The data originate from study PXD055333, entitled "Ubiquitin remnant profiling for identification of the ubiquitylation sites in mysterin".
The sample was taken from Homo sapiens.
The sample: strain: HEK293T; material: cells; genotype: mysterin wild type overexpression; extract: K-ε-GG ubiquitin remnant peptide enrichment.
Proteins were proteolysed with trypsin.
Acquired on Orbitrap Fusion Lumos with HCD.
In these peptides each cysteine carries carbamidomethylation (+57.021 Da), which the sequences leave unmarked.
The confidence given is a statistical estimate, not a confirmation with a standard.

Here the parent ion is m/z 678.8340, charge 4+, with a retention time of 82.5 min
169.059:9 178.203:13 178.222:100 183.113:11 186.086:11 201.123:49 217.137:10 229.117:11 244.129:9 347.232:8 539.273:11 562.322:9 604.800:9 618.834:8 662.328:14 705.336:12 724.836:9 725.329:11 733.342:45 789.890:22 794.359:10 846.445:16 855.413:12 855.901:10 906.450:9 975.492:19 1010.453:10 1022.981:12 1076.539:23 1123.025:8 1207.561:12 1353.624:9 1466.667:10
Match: EVLSK(+114.04)FGQMLGSNMTEFHSQISK
Confidence in the match: strong, 90%
Modified residues: a diglycine remnant of ubiquitin on K5
Molecular formula: C117H186N32O38S2
Calculated monoisotopic mass: 2711.3047 Da
Error: +0.8 ppm
Cleavages seen: 10 of 22
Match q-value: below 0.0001
Source protein: Cytoplasmic dynein 1 heavy chain 1 (DYNC1H1, Q14204)
Precursor neutral mass: 2711.307 Da
Stretches of unproven order: E1-V2, L3-Q8, G11-N13, F17-H18, S19-Q20, I21-K23
Peak identities:
169.059 9 n/a
178.203 13 n/a
178.222 100 n/a
183.113 11 n/a
186.086 11 GQ internal
201.123 49 a2
217.137 10 n/a
229.117 11 b2
244.129 9 n/a
347.232 8 y3
539.273 11 n/a
562.322 9 y5
604.800 9 n/a
618.834 8 n/a
662.328 14 n/a
705.336 12 n/a
724.836 9 y13-NH3++
725.329 11 n/a
733.342 45 y13++
789.890 22 y14++
794.359 10 n/a
846.445 16 y7
855.413 12 y15++
855.901 10 n/a
906.450 9 n/a
975.492 19 y8
1010.453 10 n/a
1022.981 12 n/a
1076.539 23 y9
1123.025 8 n/a
1207.561 12 y10
1353.624 9 n/a
1466.667 10 n/a